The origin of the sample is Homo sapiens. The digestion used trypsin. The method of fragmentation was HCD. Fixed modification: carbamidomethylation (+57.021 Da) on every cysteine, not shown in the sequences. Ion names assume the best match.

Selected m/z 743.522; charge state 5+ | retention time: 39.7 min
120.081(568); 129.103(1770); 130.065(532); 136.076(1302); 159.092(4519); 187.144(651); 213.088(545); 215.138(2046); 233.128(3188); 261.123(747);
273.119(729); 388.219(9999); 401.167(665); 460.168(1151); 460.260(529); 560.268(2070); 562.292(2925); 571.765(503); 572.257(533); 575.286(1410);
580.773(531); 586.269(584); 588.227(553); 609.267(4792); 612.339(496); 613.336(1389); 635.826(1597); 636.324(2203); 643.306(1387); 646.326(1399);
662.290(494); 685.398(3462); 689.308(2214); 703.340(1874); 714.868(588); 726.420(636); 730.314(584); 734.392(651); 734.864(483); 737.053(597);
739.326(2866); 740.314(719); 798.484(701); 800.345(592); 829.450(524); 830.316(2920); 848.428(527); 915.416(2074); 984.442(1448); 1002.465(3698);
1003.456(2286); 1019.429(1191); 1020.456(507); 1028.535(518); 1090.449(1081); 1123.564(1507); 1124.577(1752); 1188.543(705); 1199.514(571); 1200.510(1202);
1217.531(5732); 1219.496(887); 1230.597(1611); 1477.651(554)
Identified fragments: y1-H2O 129.10; immonium Y 136.08; immonium W 159.09; int(PD) 213.09; int(PY-CO) 233.13; int(PY) 261.12; int(SGQ) 273.12; y4 388.22; int(PTSD) 401.17; int(SDQE) 460.17; b4 460.26; y6 560.27; b5 575.29; y12++ 609.27; b6 646.33; y7 689.31; b7 703.34; y14-H2O++ 730.31; y14++ 739.33; y8-NH3 800.35; b9 915.42; b10-H2O 984.44; b10 1002.47; y10 1019.43; b11 1188.54; y12-H2O 1199.51; y12-NH3 1200.51; y12 1217.53; y14 1477.65
Call: KSMLDAGPDSWGSDAEQSTSGQPYPTSDQEGDPGSK via the M+1 peak - strong
PTMs: none; Chemical formula: C153H230N42O64S; Theoretical neutral mass: 3711.5755 Da; Cleavages seen: 13 of 35; Taxon: Homo sapiens; Precursor neutral mass: 3712.574 Da (M+1 peak); Residues the ladder does not order: K1-L4, P8-D9, G12-Q22, P23-Y24, P25-T26, S27-Q29, G31-D32, P33-K36